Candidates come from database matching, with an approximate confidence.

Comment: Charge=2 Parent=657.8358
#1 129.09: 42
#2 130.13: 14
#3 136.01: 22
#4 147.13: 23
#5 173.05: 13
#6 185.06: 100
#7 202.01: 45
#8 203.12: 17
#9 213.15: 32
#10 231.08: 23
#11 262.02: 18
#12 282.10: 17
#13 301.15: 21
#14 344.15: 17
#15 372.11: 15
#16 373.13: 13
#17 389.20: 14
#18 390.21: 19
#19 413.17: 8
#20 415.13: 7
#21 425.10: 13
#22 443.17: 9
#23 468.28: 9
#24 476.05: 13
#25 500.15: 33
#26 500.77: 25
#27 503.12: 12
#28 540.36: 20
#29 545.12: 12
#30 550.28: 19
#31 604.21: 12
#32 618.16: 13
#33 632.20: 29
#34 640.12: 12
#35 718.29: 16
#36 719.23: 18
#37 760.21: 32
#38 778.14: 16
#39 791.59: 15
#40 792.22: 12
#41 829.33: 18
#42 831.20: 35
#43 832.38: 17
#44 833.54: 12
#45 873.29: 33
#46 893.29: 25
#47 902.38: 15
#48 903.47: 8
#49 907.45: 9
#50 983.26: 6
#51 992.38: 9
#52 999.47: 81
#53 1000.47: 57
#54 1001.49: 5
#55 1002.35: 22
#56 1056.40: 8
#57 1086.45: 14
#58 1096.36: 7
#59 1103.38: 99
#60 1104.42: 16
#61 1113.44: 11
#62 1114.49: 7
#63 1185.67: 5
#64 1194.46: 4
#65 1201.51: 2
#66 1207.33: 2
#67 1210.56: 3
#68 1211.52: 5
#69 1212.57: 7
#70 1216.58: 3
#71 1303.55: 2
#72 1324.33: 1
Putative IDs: {"NSNPALNQSLEK": "99%"}
Chemical formula: C54H91N17O21 | Error: -0.4 ppm | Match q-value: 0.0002 | Precursor neutral mass: 1313.657 Da
Fragment annotation:
y1-H2O: 129.09
y1: 147.13
b2-NH3: 185.06
b2: 202.01
y3-NH3: 372.11
y3: 389.20
b4: 413.17
y4: 476.05
y9++: 500.15
y5: 604.21
y6: 718.29
y7: 831.20
y7 isotope: 832.38
y8: 902.38
y8 isotope: 903.47
y9: 999.47
y9 isotope: 1000.47
y10-NH3: 1096.36
y10: 1113.44
y10 isotope: 1114.49

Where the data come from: Sample source (organism): Xenopus laevis. Sample details: material: egg extract; extract: biotinylated H3.3 N-terminal tail peptide pull-down, streptavidin beads. Digestion was done with trypsin. Setup: Orbitrap Fusion, HCD. Fragment masses are of low resolution, good to about 0.5 m/z.